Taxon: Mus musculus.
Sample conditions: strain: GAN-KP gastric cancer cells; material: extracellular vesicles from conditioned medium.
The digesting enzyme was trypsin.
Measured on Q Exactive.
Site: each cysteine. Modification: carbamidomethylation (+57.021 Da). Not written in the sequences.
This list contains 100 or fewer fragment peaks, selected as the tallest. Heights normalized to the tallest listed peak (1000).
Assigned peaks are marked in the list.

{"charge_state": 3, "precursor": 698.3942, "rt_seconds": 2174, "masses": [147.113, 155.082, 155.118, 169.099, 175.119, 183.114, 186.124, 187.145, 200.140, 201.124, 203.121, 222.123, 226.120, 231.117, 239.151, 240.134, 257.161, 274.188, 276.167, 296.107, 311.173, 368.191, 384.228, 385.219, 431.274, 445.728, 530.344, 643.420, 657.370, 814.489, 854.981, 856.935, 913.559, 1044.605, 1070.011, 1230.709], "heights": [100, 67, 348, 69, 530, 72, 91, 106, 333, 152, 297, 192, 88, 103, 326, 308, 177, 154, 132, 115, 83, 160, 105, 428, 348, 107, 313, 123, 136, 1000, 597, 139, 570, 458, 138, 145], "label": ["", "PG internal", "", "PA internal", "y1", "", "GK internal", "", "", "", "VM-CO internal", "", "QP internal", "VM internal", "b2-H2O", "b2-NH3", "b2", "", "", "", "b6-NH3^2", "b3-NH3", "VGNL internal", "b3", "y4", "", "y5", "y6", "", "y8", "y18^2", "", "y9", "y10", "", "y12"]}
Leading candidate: QKQPGVGPASVMVGNLVAGKR
How sure: 0.99
PTMs: none
Elemental formula: C90H157N29O26S
Matched intensity: 74%
Cleavages seen: 10 of 20
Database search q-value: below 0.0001
From protein: Disco-interacting protein 2 homolog B (Dip2b, Q3UH60)
Residues: 945-965
Neutral mass: 2092.161 Da
Order not shown by the fragments: Q1-K2, P4-A9, S10-V11, G14-N15, A18-K20